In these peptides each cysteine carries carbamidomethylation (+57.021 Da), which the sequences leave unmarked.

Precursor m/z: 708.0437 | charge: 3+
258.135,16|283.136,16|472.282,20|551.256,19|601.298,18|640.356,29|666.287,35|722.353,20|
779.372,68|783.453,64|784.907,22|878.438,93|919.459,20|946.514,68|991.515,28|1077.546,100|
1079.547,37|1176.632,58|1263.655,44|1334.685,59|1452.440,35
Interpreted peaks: 783.453: y6 | 784.907: y13++ | 946.514: b10 | 1077.546: y8 | 1176.632: y9 | 1263.655: y10 | 1334.685: y11
Likeliest peptide: LGVGQVYAASVMYGYFLKR (confidence 90%)
Modified residues: none; Molecular formula: C100H152N24O25S; Cleavages seen: 6 of 18; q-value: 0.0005; Order not shown by the fragments: L1-V6, Y7-A8, M12-Y13, G14-R19

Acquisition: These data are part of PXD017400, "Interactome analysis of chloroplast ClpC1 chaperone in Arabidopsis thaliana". Sample organism: Arabidopsis thaliana. Recorded for this sample: material: rosette leaf, StrepTactin affinity eluate. Digestion was done with trypsin. The experiment used Q Exactive as its mass spectrometer.